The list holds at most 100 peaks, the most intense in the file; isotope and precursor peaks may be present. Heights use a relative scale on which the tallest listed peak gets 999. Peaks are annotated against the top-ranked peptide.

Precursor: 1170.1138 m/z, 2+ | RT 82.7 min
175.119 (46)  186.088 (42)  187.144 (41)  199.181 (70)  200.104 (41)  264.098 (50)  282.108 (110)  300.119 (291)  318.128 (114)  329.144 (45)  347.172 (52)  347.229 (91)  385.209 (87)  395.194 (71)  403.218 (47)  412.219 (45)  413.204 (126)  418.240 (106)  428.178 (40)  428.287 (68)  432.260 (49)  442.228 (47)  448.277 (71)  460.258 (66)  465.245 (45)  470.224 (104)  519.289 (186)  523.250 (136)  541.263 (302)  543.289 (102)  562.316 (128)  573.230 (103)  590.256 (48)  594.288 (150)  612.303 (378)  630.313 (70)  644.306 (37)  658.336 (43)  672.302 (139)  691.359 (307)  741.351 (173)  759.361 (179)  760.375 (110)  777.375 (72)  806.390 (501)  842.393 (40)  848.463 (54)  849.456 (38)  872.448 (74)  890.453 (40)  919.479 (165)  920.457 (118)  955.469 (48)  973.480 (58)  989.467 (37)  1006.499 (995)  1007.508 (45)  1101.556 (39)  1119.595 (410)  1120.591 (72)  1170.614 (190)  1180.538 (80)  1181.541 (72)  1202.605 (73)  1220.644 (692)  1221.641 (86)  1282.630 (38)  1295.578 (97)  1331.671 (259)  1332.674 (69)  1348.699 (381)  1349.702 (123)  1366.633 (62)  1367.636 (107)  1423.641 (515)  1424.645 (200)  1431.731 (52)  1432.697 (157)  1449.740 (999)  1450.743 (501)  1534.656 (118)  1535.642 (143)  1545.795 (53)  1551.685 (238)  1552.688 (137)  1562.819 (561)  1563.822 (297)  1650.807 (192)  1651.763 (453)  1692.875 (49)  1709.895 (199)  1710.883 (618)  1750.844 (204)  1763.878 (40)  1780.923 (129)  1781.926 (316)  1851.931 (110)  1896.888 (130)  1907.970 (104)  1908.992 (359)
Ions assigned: y3 (347.229) | y4 (448.277) | y5 (562.316) | y6 (691.359) | y7 (806.390) | y8 (919.479) | y9 (1006.499) | y10 (1119.595) | y11 (1220.644) | y12 (1348.699) | y13 (1449.740) | y14 (1562.819) | y15 (1709.895) | y16 (1780.923) | y18 (1908.992) | b3 (318.128) | b7 (630.313) | b8 (777.375) | b9 (890.453) | y9-NH3 (989.467) | y12-NH3 (1331.671) | y13-H2O (1431.731) | y13-NH3 (1432.697) | y14-NH3 (1545.795) | y15-NH3 (1692.875) | y16-NH3 (1763.878) | b3-H2O (300.119) | b4-H2O (413.204) | b5-H2O (470.224) | b6-H2O (541.263) | b7-H2O (612.303) | b8-H2O (759.361) | b9-H2O (872.448) | b10-H2O (973.480) | b11-H2O (1101.556) | b12-H2O (1202.605) | internal GAA (200.104) | internal GAAF (347.172) | y9 iso1 (1007.508) | y10 iso1 (1120.591) | y11 iso1 (1221.641) | y12-NH3 iso1 (1332.674) | y12 iso1 (1349.702) | y13 iso1 (1450.743) | y14 iso1 (1563.822)
ID: ESTIGAAFLTQTISLDENTTVK (confidence 0.90)
Mods: none | Formula: C101H167N25O38 | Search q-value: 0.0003 | Measured neutral mass: 2338.213 Da

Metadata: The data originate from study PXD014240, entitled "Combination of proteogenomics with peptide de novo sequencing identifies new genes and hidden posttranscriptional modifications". The sample was taken from Sordaria macrospora. Conditions of this sample: strain: R19027 (wild type); genotype: wild type; genome: PRJNA391581; material: mycelium; time: 7 days; medium: BMM liquid medium; method: trypsin digestion, pH 8. The proteins were cleaved with trypsin.